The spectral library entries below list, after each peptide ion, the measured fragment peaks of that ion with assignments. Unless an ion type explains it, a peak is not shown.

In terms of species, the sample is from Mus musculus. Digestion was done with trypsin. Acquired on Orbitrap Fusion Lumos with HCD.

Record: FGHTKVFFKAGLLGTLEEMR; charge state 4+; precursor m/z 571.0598
m/z: 175.118, int: 11, label: y1
m/z: 187.144, int: 7, label: int. TL-CO
m/z: 195.088, int: 12, label: int. GH
m/z: 215.138, int: 6, label: int. TL
m/z: 306.160, int: 26, label: y2
m/z: 339.167, int: 6, label: y5++
m/z: 342.158, int: 11, label: b3
m/z: 409.202, int: 5, label: y7-H2O++
m/z: 435.202, int: 36, label: y3
m/z: 443.205, int: 8, label: b4
m/z: 546.233, int: 11, label: y4-H2O
m/z: 564.247, int: 100, label: y4
m/z: 566.562, int: 8, label: precursor-H2O++++
m/z: 566.806, int: 12, label: precursor-NH3++++
m/z: 567.056, int: 8, label: precursor-NH3++++ isotope
m/z: 650.370, int: 5, label: y12-H2O++
m/z: 652.357, int: 6, label: b6-H2O
m/z: 658.868, int: 6, label: b12-NH3++
m/z: 659.370, int: 7, label: y12++
m/z: 667.372, int: 12, label: b12++
m/z: 670.368, int: 9, label: b6
m/z: 677.327, int: 43, label: y5
m/z: 723.913, int: 10, label: b13++
m/z: 752.424, int: 9, label: b14++
m/z: 778.377, int: 10, label: y6
m/z: 793.944, int: 18, label: b15-H2O++
m/z: 802.950, int: 10, label: b15++
m/z: 835.402, int: 25, label: y7
m/z: 964.504, int: 9, label: b8
Match probability: 99%

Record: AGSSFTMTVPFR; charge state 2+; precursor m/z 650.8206
m/z: 120.081, int: 14, label: imm. F
m/z: 129.066, int: 7, label: b2
m/z: 175.118, int: 11, label: y1
m/z: 198.087, int: 6, label: b3-H2O
m/z: 207.113, int: 5, label: int. SF-CO
m/z: 216.097, int: 6, label: b3
m/z: 221.127, int: 4, label: int. FT-CO
m/z: 231.112, int: 4, label: int. FT-H2O
m/z: 235.107, int: 4, label: int. SF
m/z: 249.123, int: 5, label: int. FT
m/z: 285.118, int: 10, label: b4-H2O
m/z: 402.213, int: 12, label: y3-NH3
m/z: 417.220, int: 3, label: y7-H2O++
m/z: 419.240, int: 64, label: y3
m/z: 432.188, int: 5, label: b5-H2O
m/z: 490.755, int: 3, label: y8-H2O++
m/z: 518.309, int: 22, label: y4
m/z: 533.234, int: 4, label: b6-H2O
m/z: 534.268, int: 4, label: y9-H2O++
m/z: 619.357, int: 48, label: y5
m/z: 750.392, int: 53, label: y6
m/z: 833.432, int: 5, label: y7-H2O
m/z: 851.446, int: 100, label: y7
m/z: 980.495, int: 3, label: y8-H2O
m/z: 998.508, int: 36, label: y8
m/z: 1085.542, int: 12, label: y9
m/z: 1172.575, int: 4, label: y10
Match probability: 99%

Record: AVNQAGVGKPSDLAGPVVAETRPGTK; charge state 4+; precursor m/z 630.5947
m/z: 169.134, int: 11, label: int. PV-CO
m/z: 171.113, int: 21, label: b2
m/z: 186.124, int: 27, label: int. GK
m/z: 197.128, int: 6, label: int. PV
m/z: 243.108, int: 36, label: int. NQ
m/z: 285.155, int: 15, label: b3
m/z: 300.119, int: 6, label: int. PSD
m/z: 314.147, int: 12, label: int. NQA
m/z: 396.187, int: 6, label: b4-NH3
m/z: 402.233, int: 14, label: y4
m/z: 413.210, int: 14, label: b4
m/z: 430.236, int: 9, label: y8++
m/z: 479.767, int: 14, label: y9++
m/z: 484.244, int: 17, label: b5
m/z: 541.268, int: 7, label: b6
m/z: 565.641, int: 15, label: y17+++
m/z: 577.828, int: 35, label: y11++
m/z: 606.338, int: 37, label: y12++
m/z: 627.347, int: 10, label: y19+++
m/z: 641.861, int: 21, label: y13++
m/z: 659.386, int: 21, label: y6
m/z: 660.378, int: 12, label: y20+++
m/z: 679.374, int: 43, label: y21+++
m/z: 698.397, int: 12, label: y14++
m/z: 703.056, int: 40, label: y22+++
m/z: 783.753, int: 29, label: y24+++
m/z: 788.427, int: 37, label: y7
m/z: 799.432, int: 6, label: y16++
m/z: 825.446, int: 15, label: b9
m/z: 847.955, int: 83, label: y17++
m/z: 859.463, int: 100, label: y8
m/z: 940.518, int: 20, label: y19++
m/z: 958.535, int: 60, label: y9
m/z: 1018.559, int: 11, label: y21++
m/z: 1054.071, int: 13, label: y22++
m/z: 1057.592, int: 11, label: y10
m/z: 1154.656, int: 19, label: y11
m/z: 1211.662, int: 20, label: y12
m/z: 1282.709, int: 8, label: y13
Match probability: 99%

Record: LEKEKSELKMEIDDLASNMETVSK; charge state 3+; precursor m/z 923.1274
m/z: 215.138, int: 30, label: a2
m/z: 234.143, int: 40, label: y2
m/z: 240.133, int: 23, label: int. EK-H2O
m/z: 243.133, int: 21, label: b2
m/z: 258.144, int: 11, label: int. EK
m/z: 261.090, int: 19, label: int. ME
m/z: 333.211, int: 17, label: y3
m/z: 371.229, int: 11, label: b3
m/z: 415.181, int: 12, label: int. DDLA
m/z: 434.260, int: 29, label: y4
m/z: 482.259, int: 10, label: b4-H2O
m/z: 500.271, int: 31, label: b4
m/z: 563.305, int: 17, label: y5
m/z: 599.836, int: 11, label: b10-H2O++
m/z: 608.834, int: 19, label: b10++
m/z: 628.361, int: 10, label: b5
m/z: 673.354, int: 39, label: b11++
m/z: 694.346, int: 17, label: y6
m/z: 715.389, int: 16, label: b6
m/z: 729.892, int: 25, label: b12++
m/z: 787.408, int: 18, label: b13++
m/z: 808.391, int: 25, label: y7
m/z: 842.412, int: 10, label: y22+++
m/z: 844.450, int: 17, label: b7
m/z: 844.925, int: 33, label: b14++
m/z: 895.415, int: 79, label: y8
m/z: 901.466, int: 20, label: b15++
m/z: 917.464, int: 16, label: precursor-NH3+++
m/z: 936.988, int: 20, label: b16++
m/z: 957.523, int: 33, label: b8
m/z: 966.449, int: 100, label: y9
m/z: 1037.516, int: 14, label: b18++
m/z: 1062.510, int: 10, label: y10-NH3
m/z: 1070.517, int: 12, label: y19++
m/z: 1079.534, int: 42, label: y10
m/z: 1085.602, int: 19, label: b9
m/z: 1134.549, int: 13, label: y20++
m/z: 1135.058, int: 21, label: y20++ isotope
m/z: 1194.559, int: 35, label: y11
m/z: 1216.650, int: 17, label: b10
m/z: 1309.585, int: 64, label: y12
m/z: 1422.671, int: 30, label: y13
m/z: 1551.710, int: 16, label: y14
m/z: 1552.720, int: 19, label: y14 isotope
m/z: 1682.765, int: 18, label: y15
Match probability: 99%